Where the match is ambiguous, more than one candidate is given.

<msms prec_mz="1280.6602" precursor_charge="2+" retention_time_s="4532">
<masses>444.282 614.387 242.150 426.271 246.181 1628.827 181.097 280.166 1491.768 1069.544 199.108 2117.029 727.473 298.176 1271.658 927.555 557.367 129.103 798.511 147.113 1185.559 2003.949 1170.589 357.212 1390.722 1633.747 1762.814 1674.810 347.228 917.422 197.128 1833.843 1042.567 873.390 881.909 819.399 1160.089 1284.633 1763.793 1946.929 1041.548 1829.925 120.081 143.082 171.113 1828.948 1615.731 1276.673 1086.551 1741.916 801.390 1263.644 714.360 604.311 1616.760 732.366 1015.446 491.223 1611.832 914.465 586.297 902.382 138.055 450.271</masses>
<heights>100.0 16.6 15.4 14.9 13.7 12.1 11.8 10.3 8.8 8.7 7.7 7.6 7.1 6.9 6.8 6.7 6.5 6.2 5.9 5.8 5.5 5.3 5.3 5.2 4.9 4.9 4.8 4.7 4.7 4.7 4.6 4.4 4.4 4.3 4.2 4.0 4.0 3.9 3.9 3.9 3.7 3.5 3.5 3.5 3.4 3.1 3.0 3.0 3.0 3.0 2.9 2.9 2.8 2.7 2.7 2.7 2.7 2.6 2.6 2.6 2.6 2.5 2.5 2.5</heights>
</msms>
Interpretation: AAVFGGTQSLHTNSFDEALGLPTVK
Conf.: 0.99
Protein: Methylmalonyl-CoA mutase, mitochondrial (MMUT, P22033)
Location: 376-400
Protein's organism: Homo sapiens
Observed mass: 2559.306 Da
Residues whose order the peaks leave open: G5-T7, S14-F15
Annotation: 120.081 -> Imm-F, 129.103 -> y1-H2O, 143.082 -> b2, 147.113 -> y1, 171.113 -> AV internal, 181.097 -> PT-H2O internal, 199.108 -> PT internal, 242.150 -> b3, 246.181 -> y2, 280.166 -> PTV-H2O internal, 298.176 -> PTV internal, 347.228 -> y3, 426.271 -> y4-H2O, 444.282 -> y4, 557.367 -> y5, 586.297 -> b7-H2O, 604.311 -> b7, 614.387 -> y6, 714.360 -> b8-H2O, 727.473 -> y7, 732.366 -> b8, 798.511 -> y8, 801.390 -> b9-H2O, 819.399 -> b9, 873.390 -> b17-NH3²⁺, 881.909 -> b17²⁺, 914.465 -> b10-H2O, 917.422 -> b18²⁺, 927.555 -> y9, 1041.548 -> a11, 1042.567 -> y10, 1069.544 -> b11, 1086.551 -> y21²⁺, 1160.089 -> y22²⁺, 1170.589 -> b12, 1271.658 -> prec-H2O²⁺, 1276.673 -> y12, 1284.633 -> b13, 1390.722 -> y13, 1491.768 -> y14, 1628.827 -> y15, 1633.747 -> b16, 1741.916 -> y16, 1762.814 -> b17, 1828.948 -> y17, 1833.843 -> b18, 1946.929 -> b19, 2003.949 -> b20, 2117.029 -> b21

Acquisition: The biological source of the sample is Homo sapiens. Sample conditions: material: liver tissue; method: LC-MS/MS, Q Exactive HF. Fragmentation method: HCD.